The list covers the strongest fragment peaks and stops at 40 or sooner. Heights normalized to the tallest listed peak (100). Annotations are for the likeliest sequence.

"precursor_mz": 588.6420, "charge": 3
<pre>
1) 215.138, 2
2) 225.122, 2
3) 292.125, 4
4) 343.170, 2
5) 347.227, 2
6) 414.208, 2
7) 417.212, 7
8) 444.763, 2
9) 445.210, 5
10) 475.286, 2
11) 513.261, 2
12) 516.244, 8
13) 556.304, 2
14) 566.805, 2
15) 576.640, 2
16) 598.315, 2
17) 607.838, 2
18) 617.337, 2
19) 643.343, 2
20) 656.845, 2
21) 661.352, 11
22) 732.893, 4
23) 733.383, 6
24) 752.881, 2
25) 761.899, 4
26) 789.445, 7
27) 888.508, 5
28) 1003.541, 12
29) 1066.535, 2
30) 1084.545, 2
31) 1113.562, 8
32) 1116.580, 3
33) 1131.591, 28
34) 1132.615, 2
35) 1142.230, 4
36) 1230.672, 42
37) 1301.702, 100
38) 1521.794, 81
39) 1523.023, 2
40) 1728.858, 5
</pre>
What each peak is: a2+ (215.138), b2-H2O+ (225.122), y3+ (347.227), y8++ (444.763), b4-H2O+ (445.210), y4+ (475.286), b5-H2O+ (516.244), y6-H2O+ (643.343), y6+ (661.352), y13++ (732.893), y14-NH3++ (752.881), y7+ (789.445), y8+ (888.508), y9+ (1003.541), y10+ (1131.591), y11+ (1230.672), y12+ (1301.702), y14+ (1521.794)
Likeliest peptide: ELGYAVQDVKGEQLSK
Reliability: confident
Mods: none
Chemical formula: C77H126N20O27
Matched intensity: 83%
Backbone bonds with an ion: 11 of 15
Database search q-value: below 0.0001
Protein: TonB-linked outer membrane protein, SusC/RagA family (SAMN05444388_10231, A0A1M5IDF3)
Precursor neutral mass: 1762.904 Da
Order not shown by the fragments: E1-L2, G11-E12, L14-K16

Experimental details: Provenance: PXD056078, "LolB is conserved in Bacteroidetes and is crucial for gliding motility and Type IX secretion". Sample: Flavobacterium johnsoniae. Proteins were cut into peptides with trypsin. The data come from timsTOF Pro.